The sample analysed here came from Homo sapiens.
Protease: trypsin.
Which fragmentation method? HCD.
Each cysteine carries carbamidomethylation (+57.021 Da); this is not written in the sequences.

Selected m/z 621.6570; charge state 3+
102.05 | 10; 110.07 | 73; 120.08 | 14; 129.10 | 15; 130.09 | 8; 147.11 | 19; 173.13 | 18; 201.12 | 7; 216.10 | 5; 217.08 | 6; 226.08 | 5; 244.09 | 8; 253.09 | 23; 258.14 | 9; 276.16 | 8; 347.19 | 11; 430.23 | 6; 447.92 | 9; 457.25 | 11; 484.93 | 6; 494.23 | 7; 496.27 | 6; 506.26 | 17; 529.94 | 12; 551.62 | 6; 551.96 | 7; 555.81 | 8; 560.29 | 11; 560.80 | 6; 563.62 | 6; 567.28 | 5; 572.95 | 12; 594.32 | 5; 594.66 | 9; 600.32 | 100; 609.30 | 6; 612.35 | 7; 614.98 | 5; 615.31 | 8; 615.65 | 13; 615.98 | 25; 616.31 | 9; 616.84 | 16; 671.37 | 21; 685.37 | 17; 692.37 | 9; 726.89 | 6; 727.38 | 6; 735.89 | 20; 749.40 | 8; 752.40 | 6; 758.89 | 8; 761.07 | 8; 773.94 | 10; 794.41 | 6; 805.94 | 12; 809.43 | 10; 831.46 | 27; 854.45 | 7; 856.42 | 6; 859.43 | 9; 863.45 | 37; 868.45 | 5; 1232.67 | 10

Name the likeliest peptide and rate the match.
HDLLRVQEQLHM[Oxidation]AEK
How sure: 99%

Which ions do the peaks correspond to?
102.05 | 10 immonium E; 110.07 | 73 immonium H; 120.08 | 14 ?; 129.10 | 15 y1-H2O; 130.09 | 8 y1-NH3; 147.11 | 19 y1; 173.13 | 18 ?; 201.12 | 7 ?; 216.10 | 5 ?; 217.08 | 6 ?; 226.08 | 5 ?; 244.09 | 8 ?; 253.09 | 23 b2; 258.14 | 9 y2-H2O; 276.16 | 8 y2; 347.19 | 11 y3; 430.23 | 6 y4-CH4SO; 447.92 | 9 ?; 457.25 | 11 ?; 484.93 | 6 ?; 494.23 | 7 y4; 496.27 | 6 b8 2+; 506.26 | 17 ?; 529.94 | 12 ?; 551.62 | 6 ?; 551.96 | 7 ?; 555.81 | 8 ?; 560.29 | 11 b9 2+; 560.80 | 6 ?; 563.62 | 6 ?; 567.28 | 5 ?; 572.95 | 12 ?; 594.32 | 5 ?; 594.66 | 9 ?; 600.32 | 100 p-CH4SO 3+; 609.30 | 6 ?; 612.35 | 7 ?; 614.98 | 5 ?; 615.31 | 8 ?; 615.65 | 13 p-H2O 3+; 615.98 | 25 p-NH3 3+; 616.31 | 9 ?; 616.84 | 16 b10 2+; 671.37 | 21 ?; 685.37 | 17 b11 2+; 692.37 | 9 ?; 726.89 | 6 ?; 727.38 | 6 ?; 735.89 | 20 ?; 749.40 | 8 y12 2+; 752.40 | 6 ?; 758.89 | 8 b12 2+; 761.07 | 8 ?; 773.94 | 10 y13-CH4SO 2+; 794.41 | 6 b13 2+; 805.94 | 12 y13 2+; 809.43 | 10 ?; 831.46 | 27 y14-CH4SO 2+; 854.45 | 7 y14-H2O 2+; 856.42 | 6 ?; 859.43 | 9 ?; 863.45 | 37 y14 2+; 868.45 | 5 ?; 1232.67 | 10 b10

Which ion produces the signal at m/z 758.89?
m/z 758.89 is assigned as b12 2+, that is, the first 12 residues (HDLLRVQEQLHM), charge 2+.

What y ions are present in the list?
y1, y2, y3, y4, y12, y13 and y14.

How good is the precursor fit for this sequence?
The calculated m/z equals 621.6562; accordingly, the error equals +1.2 ppm.

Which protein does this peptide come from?
Leucine zipper transcription factor-like protein 1 (LZTFL1, Q9NQ48), residues 245 to 259.